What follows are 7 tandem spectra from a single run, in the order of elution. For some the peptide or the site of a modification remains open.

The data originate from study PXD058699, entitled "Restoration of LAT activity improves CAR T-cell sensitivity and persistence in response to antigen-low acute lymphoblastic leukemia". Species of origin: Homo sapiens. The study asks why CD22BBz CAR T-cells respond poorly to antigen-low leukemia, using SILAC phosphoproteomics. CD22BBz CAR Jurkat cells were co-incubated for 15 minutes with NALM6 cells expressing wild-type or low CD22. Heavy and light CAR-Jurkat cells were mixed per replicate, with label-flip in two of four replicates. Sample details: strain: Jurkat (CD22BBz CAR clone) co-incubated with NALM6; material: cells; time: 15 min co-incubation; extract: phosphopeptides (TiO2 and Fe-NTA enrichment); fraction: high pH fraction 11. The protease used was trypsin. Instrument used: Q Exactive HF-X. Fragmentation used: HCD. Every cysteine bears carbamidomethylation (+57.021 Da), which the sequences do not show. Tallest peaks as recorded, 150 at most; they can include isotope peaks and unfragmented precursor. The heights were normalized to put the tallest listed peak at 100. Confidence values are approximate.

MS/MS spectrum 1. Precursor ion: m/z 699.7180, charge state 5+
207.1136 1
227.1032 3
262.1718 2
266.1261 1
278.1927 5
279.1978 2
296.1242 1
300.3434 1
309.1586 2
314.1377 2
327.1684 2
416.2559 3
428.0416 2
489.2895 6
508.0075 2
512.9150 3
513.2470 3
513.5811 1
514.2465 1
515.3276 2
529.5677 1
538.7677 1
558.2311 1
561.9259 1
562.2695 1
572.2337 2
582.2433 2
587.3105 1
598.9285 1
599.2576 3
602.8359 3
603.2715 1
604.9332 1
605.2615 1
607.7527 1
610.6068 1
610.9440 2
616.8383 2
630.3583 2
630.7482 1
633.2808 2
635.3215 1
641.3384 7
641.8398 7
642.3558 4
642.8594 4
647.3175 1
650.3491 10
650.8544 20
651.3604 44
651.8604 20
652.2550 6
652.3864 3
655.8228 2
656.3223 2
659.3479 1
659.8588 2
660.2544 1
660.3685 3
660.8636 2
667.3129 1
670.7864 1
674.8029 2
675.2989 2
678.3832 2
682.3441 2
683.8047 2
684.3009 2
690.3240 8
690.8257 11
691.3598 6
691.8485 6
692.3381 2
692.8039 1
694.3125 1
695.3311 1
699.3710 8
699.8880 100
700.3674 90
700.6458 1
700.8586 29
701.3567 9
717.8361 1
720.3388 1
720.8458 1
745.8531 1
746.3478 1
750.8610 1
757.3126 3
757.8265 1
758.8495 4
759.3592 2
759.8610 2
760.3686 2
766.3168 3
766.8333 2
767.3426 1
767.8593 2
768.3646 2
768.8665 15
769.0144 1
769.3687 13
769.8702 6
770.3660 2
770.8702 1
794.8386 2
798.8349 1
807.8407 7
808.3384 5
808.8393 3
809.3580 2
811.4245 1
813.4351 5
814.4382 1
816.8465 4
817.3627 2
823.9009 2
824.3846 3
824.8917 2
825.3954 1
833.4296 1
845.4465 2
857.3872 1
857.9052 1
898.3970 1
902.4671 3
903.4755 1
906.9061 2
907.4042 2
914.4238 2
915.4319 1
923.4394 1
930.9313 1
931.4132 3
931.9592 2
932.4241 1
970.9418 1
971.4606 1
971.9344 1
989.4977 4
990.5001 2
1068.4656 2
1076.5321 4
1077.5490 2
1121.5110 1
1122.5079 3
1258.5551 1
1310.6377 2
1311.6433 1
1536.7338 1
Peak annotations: 768.87: y14²⁺; 769.37: y14²⁺ isotope; 807.84: b14-H2O²⁺; 769.87: y14²⁺ 2nd isotope; 808.34: b14-H2O²⁺ isotope; 1076.53: y10; 989.50: y9; 816.85: b14²⁺; 512.92: y14³⁺; 931.41: b8; 416.26: y3; 808.84: b14-H2O²⁺ 2nd isotope; 766.32: b13²⁺; 902.47: y8; 757.31: b13-H2O²⁺; 513.25: y14³⁺ isotope; 824.38: y15-NH3²⁺; 327.17: int(PTQ); 656.32: y12²⁺ isotope; 768.36: b14-H3PO4²⁺ isotope; 760.37: y14-NH3²⁺; 655.82: y12²⁺; 1310.64: y12; 309.16: int(PTQ-H2O); 767.86: b14-H3PO4²⁺; 683.80: b12-H2O²⁺; 770.37: y14²⁺ 3rd isotope; 314.14: int(PES); 515.33: y4; 684.30: b12-H2O²⁺ isotope; 907.40: b16-H2O²⁺ isotope; 906.91: b16-H2O²⁺; 630.36: y5; 610.94: b16³⁺; 823.90: y15-H2O²⁺; 633.28: b11-H2O²⁺; 990.50: y9 isotope; 931.96: y17²⁺; 845.45: y7; 1068.47: b9; 824.89: y15-NH3²⁺ isotope; 262.17: y2-NH3; 538.77: y10²⁺; 1536.73: y14; 660.25: b5; 720.34: y13²⁺; 825.40: y15-NH3²⁺ 2nd isotope; 932.42: b8 isotope; 833.43: b8-H3PO4; 930.93: b17-H3PO4²⁺; 647.32: y12-NH3²⁺; 1311.64: y12 isotope; 720.85: y13²⁺ isotope; 562.27: b5-H3PO4; 903.48: y8 isotope; 296.12: int(PES-H2O); 923.44: y17-NH3²⁺; 692.80: b12²⁺; 513.58: y14³⁺ 2nd isotope
Top hit: R[Label:13C(6)]TNS[Phospho]DSALHQSTM[Oxidation]TPTQPESFSSGSQDVHQK[Label:2H(4)]
Probability correct: 0.50
Runners-up: R[Label:13C(6)]T[Phospho]NSDSALHQSTM[Oxidation]TPTQPESFSSGSQDVHQK[Label:2H(4)] 0.25; R[Label:13C(6)]TNSDS[Phospho]ALHQSTM[Oxidation]TPTQPESFSSGSQDVHQK[Label:2H(4)] 0.20

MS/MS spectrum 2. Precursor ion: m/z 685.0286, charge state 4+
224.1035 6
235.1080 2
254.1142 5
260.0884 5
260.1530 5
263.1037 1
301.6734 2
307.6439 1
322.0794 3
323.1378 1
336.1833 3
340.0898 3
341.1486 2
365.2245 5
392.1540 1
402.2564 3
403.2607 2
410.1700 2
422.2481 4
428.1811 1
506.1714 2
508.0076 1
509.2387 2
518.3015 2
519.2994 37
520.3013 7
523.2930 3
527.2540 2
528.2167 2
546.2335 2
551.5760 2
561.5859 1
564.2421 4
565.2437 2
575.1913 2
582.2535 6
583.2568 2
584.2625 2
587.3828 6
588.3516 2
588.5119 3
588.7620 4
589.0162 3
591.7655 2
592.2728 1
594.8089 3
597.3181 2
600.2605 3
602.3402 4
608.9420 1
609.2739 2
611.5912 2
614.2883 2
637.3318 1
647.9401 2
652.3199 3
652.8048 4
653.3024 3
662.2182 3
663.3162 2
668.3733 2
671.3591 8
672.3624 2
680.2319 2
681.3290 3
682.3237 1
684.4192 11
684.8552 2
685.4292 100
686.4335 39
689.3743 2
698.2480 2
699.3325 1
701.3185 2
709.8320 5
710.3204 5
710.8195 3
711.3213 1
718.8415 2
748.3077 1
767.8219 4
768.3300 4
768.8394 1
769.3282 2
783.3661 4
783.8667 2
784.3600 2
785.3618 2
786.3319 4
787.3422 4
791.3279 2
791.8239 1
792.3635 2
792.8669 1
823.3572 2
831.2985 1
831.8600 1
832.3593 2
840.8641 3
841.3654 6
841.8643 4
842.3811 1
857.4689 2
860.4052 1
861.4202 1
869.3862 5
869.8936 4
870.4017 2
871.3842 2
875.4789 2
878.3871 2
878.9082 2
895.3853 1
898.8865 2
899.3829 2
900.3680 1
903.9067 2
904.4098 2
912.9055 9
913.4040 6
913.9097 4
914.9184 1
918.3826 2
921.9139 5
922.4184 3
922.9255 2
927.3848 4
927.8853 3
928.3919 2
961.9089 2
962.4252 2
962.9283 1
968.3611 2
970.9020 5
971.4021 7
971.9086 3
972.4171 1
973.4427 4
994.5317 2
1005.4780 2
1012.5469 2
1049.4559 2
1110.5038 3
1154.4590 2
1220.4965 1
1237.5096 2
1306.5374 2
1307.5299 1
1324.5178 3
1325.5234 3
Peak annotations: 519.30: y5; 971.40: y18²⁺ isotope; 520.30: y5 isotope; 841.37: y15²⁺; 970.90: y18²⁺; 260.15: y5²⁺; 869.39: y8-NH3; 260.09: int(SGD); 710.32: y13²⁺; 921.91: y18-H3PO4²⁺; 365.22: y3; 767.82: y14²⁺; 841.86: y15²⁺ isotope; 927.38: y17²⁺; 768.33: y14²⁺ isotope; 787.34: y7; 422.25: y4; 602.34: y6-H3PO4; 973.44: y9; 652.80: y12²⁺; 340.09: b3; 927.89: y17²⁺ isotope; 600.26: b7-H3PO4; 971.91: y18²⁺ 2nd isotope; 1324.52: y25-H2O²⁺; 710.82: y13²⁺ isotope; 653.30: y12²⁺ isotope; 322.08: b3-H2O; 1110.50: y10; 922.42: y18-H3PO4²⁺ isotope; 792.36: y15-H3PO4²⁺; 878.39: y17-H3PO4²⁺; 680.23: b7-H2O; 235.11: int(DF-CO); 832.36: y15-H2O²⁺; 918.38: y17-H2O²⁺; 898.89: y16²⁺; 506.17: b5-H2O; 689.37: y7-H3PO4; 301.67: y6-H3PO4²⁺; 922.93: y18-H3PO4²⁺ 2nd isotope; 701.32: y13-H2O²⁺; 1012.55: y10-H3PO4; 875.48: y9-H3PO4; 718.84: y14-H3PO4²⁺; 899.38: y16²⁺ isotope; 961.91: y18-H2O²⁺; 698.25: b7; 928.39: y17²⁺ 2nd isotope; 699.33: b8-H3PO4; 711.32: y13²⁺ 2nd isotope; 792.87: y15-H3PO4²⁺ isotope; 972.42: y18²⁺ 3rd isotope; 1220.50: b13-H3PO4; 263.10: int(DF)
Top hit: ATS[Phospho]PSSSVSGDFDDGHHSVST[Phospho]PGPSR[Label:13C(6)]
Probability correct: 0.65
Runners-up: ATS[Phospho]PSSSVSGDFDDGHHSVS[Phospho]TPGPSR[Label:13C(6)] 0.15; AT[Phospho]SPSSSVSGDFDDGHHSVST[Phospho]PGPSR[Label:13C(6)] 0.10; another sequence or form 0.10

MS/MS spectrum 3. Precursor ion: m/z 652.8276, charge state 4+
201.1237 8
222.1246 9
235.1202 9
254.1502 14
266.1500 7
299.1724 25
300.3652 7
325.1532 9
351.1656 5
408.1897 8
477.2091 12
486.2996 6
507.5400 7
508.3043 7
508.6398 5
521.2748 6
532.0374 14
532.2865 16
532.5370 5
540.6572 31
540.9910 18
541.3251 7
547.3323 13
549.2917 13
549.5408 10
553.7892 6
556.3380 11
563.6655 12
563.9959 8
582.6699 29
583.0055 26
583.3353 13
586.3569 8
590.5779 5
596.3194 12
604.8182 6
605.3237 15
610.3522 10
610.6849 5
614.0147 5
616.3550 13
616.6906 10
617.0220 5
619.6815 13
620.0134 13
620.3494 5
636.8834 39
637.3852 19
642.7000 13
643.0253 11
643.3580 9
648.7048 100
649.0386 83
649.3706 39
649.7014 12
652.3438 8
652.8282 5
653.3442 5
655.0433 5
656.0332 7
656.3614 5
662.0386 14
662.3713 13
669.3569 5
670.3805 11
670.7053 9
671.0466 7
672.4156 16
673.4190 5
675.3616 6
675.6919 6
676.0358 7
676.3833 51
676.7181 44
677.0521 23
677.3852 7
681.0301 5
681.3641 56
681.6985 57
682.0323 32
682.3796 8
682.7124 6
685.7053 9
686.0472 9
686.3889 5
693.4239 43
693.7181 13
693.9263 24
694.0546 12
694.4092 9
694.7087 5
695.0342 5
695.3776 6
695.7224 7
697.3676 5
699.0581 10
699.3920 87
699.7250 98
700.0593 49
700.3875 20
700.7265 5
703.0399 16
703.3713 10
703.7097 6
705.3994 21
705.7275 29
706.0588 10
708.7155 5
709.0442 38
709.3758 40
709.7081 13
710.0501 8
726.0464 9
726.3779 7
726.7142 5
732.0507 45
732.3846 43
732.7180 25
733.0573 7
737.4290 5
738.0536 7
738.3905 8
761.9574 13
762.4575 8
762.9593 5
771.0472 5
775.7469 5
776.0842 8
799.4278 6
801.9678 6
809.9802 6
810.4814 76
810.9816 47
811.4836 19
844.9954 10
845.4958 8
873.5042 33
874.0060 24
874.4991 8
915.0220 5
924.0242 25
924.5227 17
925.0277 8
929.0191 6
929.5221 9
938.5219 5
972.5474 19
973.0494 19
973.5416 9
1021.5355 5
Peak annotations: 810.48: y14²⁺; 681.70: y18³⁺ isotope; 681.36: y18³⁺; 810.98: y14²⁺ isotope; 693.42: y12²⁺; 636.88: y11²⁺; 649.37: int(PHLTTV); 873.50: y16-H3PO4²⁺; 682.03: y18³⁺ 2nd isotope; 540.66: y14³⁺; 299.17: b3; 924.02: y17-H3PO4²⁺; 693.93: y12²⁺ isotope; 874.01: y16-H3PO4²⁺ isotope; 811.48: y14²⁺ 2nd isotope; 973.05: y18-H3PO4²⁺ isotope; 972.55: y18-H3PO4²⁺; 637.39: y11²⁺ isotope; 540.99: y14³⁺ isotope; 924.52: y17-H3PO4²⁺ isotope; 672.42: y6; 761.96: y13²⁺; 596.32: y15³⁺; 845.00: y15-H3PO4²⁺; 586.36: y10²⁺; 845.50: y15-H3PO4²⁺ isotope; 925.03: y17-H3PO4²⁺ 2nd isotope; 762.46: y13²⁺ isotope; 508.30: y13³⁺; 541.33: y14³⁺ 2nd isotope; 801.97: y14-NH3²⁺; 486.30: y8²⁺; 652.83: precursor⁴⁺; 762.96: y13²⁺ 2nd isotope; 1021.54: y18²⁺; 508.64: y13³⁺ isotope; 673.42: y6 isotope
Top hit: GQLST[Phospho]PTGS[Phospho]PHLTTVHR[Label:13C(6)]PLPPSR[Label:13C(6)]
Probability correct: 0.70
Runners-up: GQLS[Phospho]TPTGS[Phospho]PHLTTVHR[Label:13C(6)]PLPPSR[Label:13C(6)] 0.25

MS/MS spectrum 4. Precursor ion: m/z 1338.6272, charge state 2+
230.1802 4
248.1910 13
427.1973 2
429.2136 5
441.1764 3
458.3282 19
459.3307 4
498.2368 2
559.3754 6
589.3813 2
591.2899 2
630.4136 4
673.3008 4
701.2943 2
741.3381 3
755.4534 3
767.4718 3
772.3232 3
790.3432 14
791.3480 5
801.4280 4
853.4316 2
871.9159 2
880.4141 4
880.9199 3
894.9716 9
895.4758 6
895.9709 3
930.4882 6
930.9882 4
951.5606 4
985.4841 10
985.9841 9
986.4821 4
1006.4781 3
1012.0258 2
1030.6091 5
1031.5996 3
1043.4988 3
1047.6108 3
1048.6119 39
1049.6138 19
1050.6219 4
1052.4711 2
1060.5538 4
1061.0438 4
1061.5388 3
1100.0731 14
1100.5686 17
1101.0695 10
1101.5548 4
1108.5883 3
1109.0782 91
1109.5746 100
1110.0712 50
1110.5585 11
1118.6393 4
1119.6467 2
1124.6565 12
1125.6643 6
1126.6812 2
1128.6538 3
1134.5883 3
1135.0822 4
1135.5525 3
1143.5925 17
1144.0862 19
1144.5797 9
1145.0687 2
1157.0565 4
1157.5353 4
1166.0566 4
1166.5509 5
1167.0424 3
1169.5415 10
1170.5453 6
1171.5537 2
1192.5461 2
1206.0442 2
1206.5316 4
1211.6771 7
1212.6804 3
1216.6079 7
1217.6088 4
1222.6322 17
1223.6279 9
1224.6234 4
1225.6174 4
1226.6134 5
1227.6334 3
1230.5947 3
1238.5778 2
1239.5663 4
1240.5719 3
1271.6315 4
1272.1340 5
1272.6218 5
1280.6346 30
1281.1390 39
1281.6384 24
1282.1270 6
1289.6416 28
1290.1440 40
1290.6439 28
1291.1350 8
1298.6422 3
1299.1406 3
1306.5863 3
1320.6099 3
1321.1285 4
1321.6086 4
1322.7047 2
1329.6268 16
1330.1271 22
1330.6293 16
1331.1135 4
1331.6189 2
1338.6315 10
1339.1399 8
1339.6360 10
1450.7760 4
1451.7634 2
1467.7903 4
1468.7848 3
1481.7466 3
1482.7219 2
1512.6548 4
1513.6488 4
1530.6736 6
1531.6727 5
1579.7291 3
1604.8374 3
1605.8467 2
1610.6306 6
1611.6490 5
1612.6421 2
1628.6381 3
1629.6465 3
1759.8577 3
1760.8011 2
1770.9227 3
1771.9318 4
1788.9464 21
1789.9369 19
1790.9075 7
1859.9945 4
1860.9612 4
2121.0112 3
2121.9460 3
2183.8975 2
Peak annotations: 1109.57: y20²⁺ isotope; 1109.08: y20²⁺; 1110.07: y20²⁺ 2nd isotope; 1290.14: precursor-H3PO4²⁺ isotope; 1048.61: y10; 1290.64: precursor-H3PO4²⁺ 2nd isotope; 1289.64: precursor-H3PO4²⁺; 1330.13: precursor-H2O²⁺ isotope; 1788.95: y16; 1144.09: y21-H3PO4²⁺ isotope; 1049.61: y10 isotope; 458.33: y4; 1789.94: y16 isotope; 1143.59: y21-H3PO4²⁺; 1100.57: y20-H2O²⁺ isotope; 1329.63: precursor-H2O²⁺; 1330.63: precursor-H2O²⁺ 2nd isotope; 790.34: b7-H3PO4; 1100.07: y20-H2O²⁺; 248.19: y2; 1338.63: precursor²⁺; 1339.64: precursor²⁺ 2nd isotope; 1101.07: y20-H2O²⁺ 2nd isotope; 1144.58: y21-H3PO4²⁺ 2nd isotope; 894.97: y16²⁺; 1339.14: precursor²⁺ isotope; 1291.14: precursor-H3PO4²⁺ 3rd isotope; 1211.68: y11; 895.48: y16²⁺ isotope; 1530.67: b13-H3PO4; 559.38: y5; 1610.63: b13-H2O; 930.49: y17²⁺; 1531.67: b13-H3PO4 isotope; 1166.55: b21-H3PO4²⁺ isotope; 791.35: b7-H3PO4 isotope; 429.21: int(PPYA); 1030.61: y10-H2O; 230.18: y2-H2O; 1467.79: y13; 930.99: y17²⁺ isotope; 1450.78: y13-NH3; 1166.06: b21-H3PO4²⁺; 1859.99: y17; 1050.62: y10 2nd isotope; 630.41: y6; 1060.55: y19²⁺; 951.56: y9; 1771.93: y16-H2O isotope; 459.33: y4 isotope; 767.47: y7; 1212.68: y11 isotope; 1604.84: y14; 1628.64: b13; 1167.04: b21-H3PO4²⁺ 2nd isotope; 741.34: int(PSHQQY); 1770.92: y16-H2O; 1468.78: y13 isotope; 895.97: y16²⁺ 2nd isotope; 1031.60: y10-NH3; 1629.65: b13 isotope; 1605.85: y14 isotope; 1012.03: y18²⁺; 1206.04: b21-H2O²⁺; 1322.70: y12-NH3; 591.29: int(PPSHAT)
Top hit: EYS[Phospho]PPYAPSHQQYPPSHATPLPK[Label:2H(4)]
Probability correct: 0.99
Bonds covered: 15 of 22

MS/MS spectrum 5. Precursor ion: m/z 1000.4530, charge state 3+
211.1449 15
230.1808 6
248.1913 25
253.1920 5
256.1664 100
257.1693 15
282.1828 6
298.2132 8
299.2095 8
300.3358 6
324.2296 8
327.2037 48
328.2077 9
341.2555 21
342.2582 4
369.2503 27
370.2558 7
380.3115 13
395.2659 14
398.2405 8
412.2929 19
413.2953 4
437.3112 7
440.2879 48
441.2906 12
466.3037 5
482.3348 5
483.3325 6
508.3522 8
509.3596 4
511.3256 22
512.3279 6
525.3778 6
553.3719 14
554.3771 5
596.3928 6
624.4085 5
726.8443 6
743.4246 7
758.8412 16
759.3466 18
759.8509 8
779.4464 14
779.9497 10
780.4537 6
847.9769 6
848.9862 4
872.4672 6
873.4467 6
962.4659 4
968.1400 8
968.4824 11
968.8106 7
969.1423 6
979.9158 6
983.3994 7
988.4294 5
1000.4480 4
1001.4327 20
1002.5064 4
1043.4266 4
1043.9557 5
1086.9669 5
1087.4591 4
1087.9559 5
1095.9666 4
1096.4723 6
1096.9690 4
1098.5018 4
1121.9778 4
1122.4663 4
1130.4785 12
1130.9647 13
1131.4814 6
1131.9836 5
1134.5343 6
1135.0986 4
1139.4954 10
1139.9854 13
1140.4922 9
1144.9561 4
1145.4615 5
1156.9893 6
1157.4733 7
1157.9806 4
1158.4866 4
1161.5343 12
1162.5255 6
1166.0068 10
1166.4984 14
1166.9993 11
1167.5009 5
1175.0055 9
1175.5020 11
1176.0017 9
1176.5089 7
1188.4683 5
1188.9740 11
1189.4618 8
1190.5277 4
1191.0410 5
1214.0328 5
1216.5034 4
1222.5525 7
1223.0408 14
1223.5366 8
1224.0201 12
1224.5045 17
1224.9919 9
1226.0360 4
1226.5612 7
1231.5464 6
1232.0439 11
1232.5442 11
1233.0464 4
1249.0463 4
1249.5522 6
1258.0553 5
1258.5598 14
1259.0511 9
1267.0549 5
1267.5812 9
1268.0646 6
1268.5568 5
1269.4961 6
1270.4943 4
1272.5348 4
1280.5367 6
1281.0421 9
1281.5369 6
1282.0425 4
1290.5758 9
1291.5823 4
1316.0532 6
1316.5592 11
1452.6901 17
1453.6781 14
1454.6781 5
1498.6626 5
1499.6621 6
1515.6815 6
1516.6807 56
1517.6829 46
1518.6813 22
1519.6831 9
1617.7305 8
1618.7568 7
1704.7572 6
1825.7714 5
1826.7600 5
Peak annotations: 256.17: b3; 1516.68: y12; 327.20: int(AALA); 440.29: b5; 1517.68: y12 isotope; 369.25: b4; 248.19: y2; 1518.68: y12 2nd isotope; 341.26: a4; 412.29: a5; 759.35: y12²⁺ isotope; 758.84: y12²⁺; 257.17: b3 isotope; 553.37: b6; 380.31: y3; 1161.53: y9; 441.29: b5 isotope; 1188.97: y20²⁺ isotope; 1316.56: y23²⁺ isotope; 1232.54: y22-H3PO4²⁺ 2nd isotope; 1232.04: y22-H3PO4²⁺ isotope; 1175.50: y21-H3PO4²⁺ isotope; 1139.50: y20-H3PO4²⁺; 1175.01: y21-H3PO4²⁺; 1281.04: y22²⁺ isotope; 328.21: int(AALA) isotope; 1290.58: y10; 1176.00: y21-H3PO4²⁺ 2nd isotope; 1519.68: y12 3rd isotope; 1617.73: y13; 759.85: y12²⁺ 2nd isotope; 298.21: int(LAL); 1176.51: y21-H3PO4²⁺ 3rd isotope; 370.26: b4 isotope; 743.42: y6; 1231.55: y22-H3PO4²⁺; 525.38: a6; 596.39: y5; 872.47: y7; 230.18: y2-H2O; 1281.54: y22²⁺ 2nd isotope; 1704.76: y14; 1499.66: y12-NH3; 1316.05: y23²⁺; 726.84: y12-CH4SO²⁺; 1280.54: y22²⁺; 1096.47: y19-H3PO4²⁺ isotope; 1188.47: y20²⁺; 1498.66: y12-H2O; 1267.05: y23-H3PO4²⁺; 624.41: b7; 1145.46: y19²⁺ isotope; 554.38: b6 isotope; 1000.45: precursor³⁺; 1291.58: y10 isotope; 1282.04: y22²⁺ 3rd isotope; 413.30: a5 isotope; 342.26: a4 isotope; 1233.05: y22-H3PO4²⁺ 3rd isotope; 1095.97: y19-H3PO4²⁺; 1096.97: y19-H3PO4²⁺ 2nd isotope; 1144.96: y19²⁺
Top hit: LAALALASSENS[Phospho]SSTPEECEEM[Oxidation]SEK[Label:2H(4)]PK[Label:2H(4)]
Probability correct: 0.40
Runners-up: LAALALASSENSS[Phospho]STPEECEEM[Oxidation]SEK[Label:2H(4)]PK[Label:2H(4)] 0.35; LAALALASS[Phospho]ENSSSTPEECEEM[Oxidation]SEK[Label:2H(4)]PK[Label:2H(4)] 0.20

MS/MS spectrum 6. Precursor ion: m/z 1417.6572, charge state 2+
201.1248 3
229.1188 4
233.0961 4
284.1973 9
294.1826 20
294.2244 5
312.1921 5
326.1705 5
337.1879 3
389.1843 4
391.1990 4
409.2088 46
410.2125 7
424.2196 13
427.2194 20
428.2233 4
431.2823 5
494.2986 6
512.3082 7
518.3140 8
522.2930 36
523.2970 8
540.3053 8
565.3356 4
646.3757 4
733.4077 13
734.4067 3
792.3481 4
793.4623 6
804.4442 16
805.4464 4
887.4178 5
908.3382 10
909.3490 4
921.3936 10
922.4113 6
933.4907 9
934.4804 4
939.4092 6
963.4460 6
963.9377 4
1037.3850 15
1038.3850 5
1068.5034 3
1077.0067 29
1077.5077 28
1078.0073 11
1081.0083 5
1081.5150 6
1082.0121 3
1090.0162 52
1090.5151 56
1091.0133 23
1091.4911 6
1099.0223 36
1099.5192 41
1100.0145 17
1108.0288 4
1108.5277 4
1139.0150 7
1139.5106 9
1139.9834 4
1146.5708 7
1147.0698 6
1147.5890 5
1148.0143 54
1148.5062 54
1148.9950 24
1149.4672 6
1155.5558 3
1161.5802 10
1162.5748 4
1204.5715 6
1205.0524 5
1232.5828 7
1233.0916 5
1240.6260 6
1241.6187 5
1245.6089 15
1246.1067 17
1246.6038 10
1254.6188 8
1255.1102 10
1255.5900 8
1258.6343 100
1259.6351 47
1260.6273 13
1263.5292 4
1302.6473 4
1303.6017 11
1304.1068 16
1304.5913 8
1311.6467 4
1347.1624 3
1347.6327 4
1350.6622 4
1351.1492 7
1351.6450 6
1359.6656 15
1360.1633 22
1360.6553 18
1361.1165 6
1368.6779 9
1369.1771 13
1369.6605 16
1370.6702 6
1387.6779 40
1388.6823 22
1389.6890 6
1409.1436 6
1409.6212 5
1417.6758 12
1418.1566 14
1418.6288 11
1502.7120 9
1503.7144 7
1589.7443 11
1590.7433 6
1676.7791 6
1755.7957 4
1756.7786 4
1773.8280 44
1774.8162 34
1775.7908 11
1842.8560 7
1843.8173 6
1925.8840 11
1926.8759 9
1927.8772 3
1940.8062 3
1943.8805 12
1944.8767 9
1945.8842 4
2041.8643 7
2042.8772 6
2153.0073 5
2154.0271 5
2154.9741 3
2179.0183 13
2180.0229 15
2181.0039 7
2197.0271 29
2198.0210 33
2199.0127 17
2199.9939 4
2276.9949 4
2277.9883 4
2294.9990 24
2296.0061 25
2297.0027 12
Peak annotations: 1258.63: y11; 1148.01: y21²⁺; 1148.51: y21²⁺ isotope; 1259.64: y11 isotope; 409.21: b4-H2O; 1773.83: y16; 1099.52: y21-H3PO4²⁺ isotope; 1387.68: y12; 1099.02: y21-H3PO4²⁺; 522.29: b5-H2O; 1774.82: y16 isotope; 2198.02: y21-H3PO4 isotope; 2197.03: y21-H3PO4; 2296.01: y21 isotope; 2295.00: y21; 1388.68: y12 isotope; 294.18: int(LPT-H2O); 427.22: b4; 2199.01: y21-H3PO4 2nd isotope; 1100.01: y21-H3PO4²⁺ 2nd isotope; 804.44: y7; 1304.11: y24²⁺ isotope; 1369.66: y12-H2O; 733.41: y6; 1369.18: precursor-H3PO4²⁺ isotope; 1943.88: y18-H3PO4; 2297.00: y21 2nd isotope; 1303.60: y24²⁺; 1589.74: y14; 1161.58: y10; 1255.11: y24-H3PO4²⁺ isotope; 1139.51: y21-H2O²⁺ isotope; 1502.71: y13; 1368.68: precursor-H3PO4²⁺; 1944.88: y18-H3PO4 isotope; 933.49: y8; 523.30: b5-H2O isotope; 1254.62: y24-H3PO4²⁺; 540.31: b5; 518.31: y4; 1842.86: y17-H3PO4; 410.21: b4-H2O isotope; 1139.02: y21-H2O²⁺; 512.31: a5; 1503.71: y13 isotope; 2041.86: y18; 1240.63: y11-H2O; 1370.67: y12-H2O isotope; 1590.74: y14 isotope; 2042.88: y18 isotope; 1204.57: y22²⁺; 793.46: b8; 1676.78: y15; 1389.69: y12 2nd isotope; 312.19: int(LPT); 887.42: y16²⁺; 294.22: y2; 1241.62: y11-H2O isotope; 1147.59: b12-H3PO4; 326.17: b3; 431.28: y3; 229.12: b2; 646.38: y5; 1755.80: y16-H2O; 2277.99: y21-H2O isotope; 428.22: b4 isotope; 1162.57: y10 isotope; 805.45: y7 isotope; 1945.88: y18-H3PO4 2nd isotope; 2276.99: y21-H2O; 565.34: int(PTIPGV); 734.41: y6 isotope; 1940.81: y17; 201.12: a2; 1155.56: y22-H3PO4²⁺
Top hit: DLPTIPGVTS[Phospho]PSSDEPPMEASQSHLR[Label:13C(6)]
Probability correct: 0.98
Bonds covered: 20 of 25 | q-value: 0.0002

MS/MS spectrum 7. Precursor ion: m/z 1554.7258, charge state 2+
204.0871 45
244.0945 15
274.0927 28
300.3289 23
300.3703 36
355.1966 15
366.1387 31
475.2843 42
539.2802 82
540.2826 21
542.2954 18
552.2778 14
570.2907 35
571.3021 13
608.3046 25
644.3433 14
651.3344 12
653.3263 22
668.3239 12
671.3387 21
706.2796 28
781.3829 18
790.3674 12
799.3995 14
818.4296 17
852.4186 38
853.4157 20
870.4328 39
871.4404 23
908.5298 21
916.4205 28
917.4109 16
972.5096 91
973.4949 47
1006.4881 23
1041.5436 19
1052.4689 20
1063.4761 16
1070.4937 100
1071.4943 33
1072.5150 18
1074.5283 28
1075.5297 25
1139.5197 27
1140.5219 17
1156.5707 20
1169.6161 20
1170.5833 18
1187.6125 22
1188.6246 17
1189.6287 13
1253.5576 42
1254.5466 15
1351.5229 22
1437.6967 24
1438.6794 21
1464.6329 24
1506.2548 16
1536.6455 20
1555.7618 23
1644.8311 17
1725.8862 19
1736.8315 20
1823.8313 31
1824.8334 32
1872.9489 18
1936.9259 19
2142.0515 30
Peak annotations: 1070.49: y10; 972.51: y10-H3PO4; 539.28: y5; 1253.56: y12-H3PO4; 475.28: y5-CH4SO; 870.43: b10; 852.42: b10-H2O; 570.29: b7; 1071.49: y10 isotope; 706.28: y6; 916.42: y8; 1074.53: b12; 1139.52: y11-H3PO4; 608.30: y6-H3PO4; 1075.53: b12 isotope; 1464.63: y13; 871.44: b10 isotope; 1187.61: b13; 653.33: b8-H2O; 540.28: y5 isotope; 671.34: b8; 1736.83: y17-H3PO4; 853.42: b10-H2O isotope; 1170.58: b13-NH3; 781.38: b9-H2O; 542.30: a7; 1188.62: b13 isotope; 1140.52: y11-H3PO4 isotope; 1644.83: b18; 355.20: y3; 244.09: b3; 552.28: b7-H2O; 799.40: b9; 1189.63: b13 2nd isotope
Top hit: DAGVGGLTQAGFLSGELALNS[Phospho]PGPLS[Phospho]PSGM[Oxidation]K[Label:2H(4)]
Probability correct: 0.99
Bonds covered: 13 of 30 | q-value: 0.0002